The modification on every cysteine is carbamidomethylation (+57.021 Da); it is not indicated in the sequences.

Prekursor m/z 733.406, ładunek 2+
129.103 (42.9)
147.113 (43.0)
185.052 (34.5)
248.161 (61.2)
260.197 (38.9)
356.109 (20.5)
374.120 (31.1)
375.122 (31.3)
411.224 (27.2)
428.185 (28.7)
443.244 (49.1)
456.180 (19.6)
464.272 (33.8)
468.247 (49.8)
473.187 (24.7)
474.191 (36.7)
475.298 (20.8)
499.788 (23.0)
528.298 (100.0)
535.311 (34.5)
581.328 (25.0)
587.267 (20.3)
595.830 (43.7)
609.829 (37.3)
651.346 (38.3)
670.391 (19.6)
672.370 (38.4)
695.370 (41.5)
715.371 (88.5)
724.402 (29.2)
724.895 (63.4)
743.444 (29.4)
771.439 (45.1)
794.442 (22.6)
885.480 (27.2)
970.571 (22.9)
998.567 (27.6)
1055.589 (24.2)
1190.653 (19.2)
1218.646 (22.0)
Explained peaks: 147.113 [y1] | 248.161 [y2] | 411.224 [y3] | 468.247 [y4] | 581.328 [y5] | 695.370 [y6] | 794.442 [y7] | 464.272 [b4] | 535.311 [b5] | 672.370 [b6] | 771.439 [b7] | 885.480 [b8] | 443.244 [b8²⁺] | 998.567 [b9] | 499.788 [b9²⁺] | 1055.589 [b10] | 528.298 [b10²⁺] | 1218.646 [b11] | 609.829 [b11²⁺] | 129.103 [y1-H2O] | 651.346 [b12-H2O²⁺] | 743.444 [a7] | 970.571 [a9] | 1190.653 [a11] | 724.402 [prec-H2O²⁺] | 724.895 [prec-NH3²⁺]
Best hit: RAVHAHVNLGYTK, probability 99%
Modified residues: none | Elemental formula: C65H104N22O17 | Calculated monoisotopic mass: 1464.7950 Da | Intensity explained: 68% | Source protein: Protein NipSnap homolog 3A (NIPSNAP3A, Q9UFN0) | Position in protein: 167-179 | Order taken from the database: R1-H4

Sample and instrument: The sample originates from Homo sapiens. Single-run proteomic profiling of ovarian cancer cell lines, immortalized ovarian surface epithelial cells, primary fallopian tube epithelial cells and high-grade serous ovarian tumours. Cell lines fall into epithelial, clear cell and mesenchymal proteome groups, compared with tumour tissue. Sample details: material: high-grade serous ovarian tumour tissue; clinical group: high-grade serous ovarian cancer. The enzyme used for digestion was trypsin. Note that fragmentation was by HCD.